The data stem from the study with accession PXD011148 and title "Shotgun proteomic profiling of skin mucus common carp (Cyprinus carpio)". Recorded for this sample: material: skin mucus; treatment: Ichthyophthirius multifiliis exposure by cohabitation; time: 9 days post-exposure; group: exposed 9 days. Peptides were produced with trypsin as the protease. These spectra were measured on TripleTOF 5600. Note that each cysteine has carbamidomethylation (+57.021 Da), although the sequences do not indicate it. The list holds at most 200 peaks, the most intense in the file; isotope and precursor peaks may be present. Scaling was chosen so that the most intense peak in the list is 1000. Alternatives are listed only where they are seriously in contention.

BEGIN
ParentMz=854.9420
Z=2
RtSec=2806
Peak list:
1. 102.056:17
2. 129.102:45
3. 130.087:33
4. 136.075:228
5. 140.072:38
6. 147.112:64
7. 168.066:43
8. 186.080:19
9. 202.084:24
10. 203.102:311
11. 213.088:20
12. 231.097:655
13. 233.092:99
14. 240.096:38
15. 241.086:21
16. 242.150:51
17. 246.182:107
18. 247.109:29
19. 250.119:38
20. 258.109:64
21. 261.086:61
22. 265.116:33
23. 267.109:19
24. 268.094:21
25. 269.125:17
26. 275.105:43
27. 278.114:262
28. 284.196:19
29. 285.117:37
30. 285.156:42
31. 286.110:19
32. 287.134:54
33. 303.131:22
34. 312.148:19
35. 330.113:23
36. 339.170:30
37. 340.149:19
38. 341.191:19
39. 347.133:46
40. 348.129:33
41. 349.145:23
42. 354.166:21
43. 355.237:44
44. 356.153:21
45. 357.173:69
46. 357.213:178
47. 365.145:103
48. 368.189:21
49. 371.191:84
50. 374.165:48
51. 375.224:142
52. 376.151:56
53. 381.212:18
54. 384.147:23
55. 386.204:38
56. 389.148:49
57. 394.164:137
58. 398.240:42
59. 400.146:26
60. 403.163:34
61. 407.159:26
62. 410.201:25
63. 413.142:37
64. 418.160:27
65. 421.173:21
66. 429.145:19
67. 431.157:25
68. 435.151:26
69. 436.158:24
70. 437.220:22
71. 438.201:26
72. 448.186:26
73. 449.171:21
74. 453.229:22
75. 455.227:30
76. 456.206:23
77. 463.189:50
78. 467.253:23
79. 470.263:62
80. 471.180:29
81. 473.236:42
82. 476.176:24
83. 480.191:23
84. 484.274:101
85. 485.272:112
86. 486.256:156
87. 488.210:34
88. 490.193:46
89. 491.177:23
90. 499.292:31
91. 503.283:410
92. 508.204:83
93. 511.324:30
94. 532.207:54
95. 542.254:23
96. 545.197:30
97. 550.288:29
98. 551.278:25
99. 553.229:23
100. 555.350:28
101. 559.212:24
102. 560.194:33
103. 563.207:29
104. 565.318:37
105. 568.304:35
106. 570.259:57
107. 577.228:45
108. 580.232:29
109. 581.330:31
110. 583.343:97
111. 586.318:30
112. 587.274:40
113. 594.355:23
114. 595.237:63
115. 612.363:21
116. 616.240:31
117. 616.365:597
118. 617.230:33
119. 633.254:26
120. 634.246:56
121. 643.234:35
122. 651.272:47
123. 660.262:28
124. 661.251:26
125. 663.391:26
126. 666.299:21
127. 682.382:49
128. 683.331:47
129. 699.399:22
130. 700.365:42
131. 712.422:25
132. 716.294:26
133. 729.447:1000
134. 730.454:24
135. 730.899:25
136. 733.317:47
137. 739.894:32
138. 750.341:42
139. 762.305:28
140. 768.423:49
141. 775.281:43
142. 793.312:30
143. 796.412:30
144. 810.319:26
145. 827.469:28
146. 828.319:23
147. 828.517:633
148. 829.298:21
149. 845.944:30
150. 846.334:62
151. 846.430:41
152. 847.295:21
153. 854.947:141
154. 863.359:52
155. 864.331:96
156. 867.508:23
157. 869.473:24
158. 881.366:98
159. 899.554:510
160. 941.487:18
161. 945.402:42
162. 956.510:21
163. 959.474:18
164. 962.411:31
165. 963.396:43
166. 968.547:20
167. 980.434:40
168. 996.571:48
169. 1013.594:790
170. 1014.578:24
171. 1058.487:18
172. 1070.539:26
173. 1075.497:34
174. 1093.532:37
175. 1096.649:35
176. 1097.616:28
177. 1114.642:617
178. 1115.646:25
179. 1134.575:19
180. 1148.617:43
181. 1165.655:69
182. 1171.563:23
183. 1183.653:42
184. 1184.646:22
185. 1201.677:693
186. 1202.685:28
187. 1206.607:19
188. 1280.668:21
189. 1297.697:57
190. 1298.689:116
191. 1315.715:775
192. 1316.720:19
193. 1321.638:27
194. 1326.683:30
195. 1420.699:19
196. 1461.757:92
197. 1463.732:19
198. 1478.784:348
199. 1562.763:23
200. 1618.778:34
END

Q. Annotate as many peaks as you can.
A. immonium E (102.06) | y1-H2O (129.10) | y1-NH3 (130.09) | immonium Y (136.08) | y1 (147.11) | int. NS (202.08) | a2 (203.10) | b2-H2O (213.09) | b2 (231.10) | int. QE-H2O (240.10) | int. LQ (242.15) | y2 (246.18) | int. YN-CO (250.12) | int. QE (258.11) | int. TNA-H2O (269.13) | int. YN (278.11) | int. AVL (284.20) | int. NST-H2O (285.12) | int. NAV (285.16) | int. TNA (287.13) | int. NST (303.13) | int. YNS-H2O (347.13) | int. LLQ (355.24) | y3-H2O (357.21) | int. YNS (365.15) | int. LQE (371.19) | int. STNA (374.17) | y3 (375.22) | b3-H2O (376.15) | int. TNAV (386.20) | int. EYN-H2O (389.15) | b3 (394.16) | int. NAVL (398.24) | int. EYN (407.16) | int. LQEV (470.26) | int. LLQE (484.27) | y4-H2O (485.27) | y4-NH3 (486.26) | b4-H2O (490.19) | b4-NH3 (491.18) | y4 (503.28) | b4 (508.20) | b5-H2O (577.23) | b5 (595.24) | y5 (616.37) | y6-NH3 (712.42) | y6 (729.45) | y6 13C (730.45) | y13-H2O++ (730.90) | y13++ (739.89) | b7-NH3 (793.31) | b7 (810.32) | y7 (828.52) | prec-H2O++ (845.94) | prec-NH3++ (846.43) | b8-H2O (863.36) | b8-NH3 (864.33) | b8 (881.37) | y8 (899.55) | b9-H2O (962.41) | b9-NH3 (963.40) | b9 (980.43) | y9-NH3 (996.57) | y9 (1013.59) | b10-H2O (1075.50) | b10 (1093.53) | y10-H2O (1096.65) | y10-NH3 (1097.62) | y10 (1114.64) | y10 13C (1115.65) | y11-H2O (1183.65) | y11-H2O 13C (1184.65) | y11 (1201.68) | y11 13C (1202.69) | b11 (1206.61) | y12-H2O (1297.70) | y12-NH3 (1298.69) | y12 (1315.72) | y12 13C (1316.72) | y13-NH3 (1461.76) | y13 (1478.78) | b14 (1562.76)

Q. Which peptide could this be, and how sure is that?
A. TEYNSTNAVLLQEVK (99%)

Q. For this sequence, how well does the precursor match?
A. A theoretical m/z of 854.9412 puts the error at +0.9 ppm.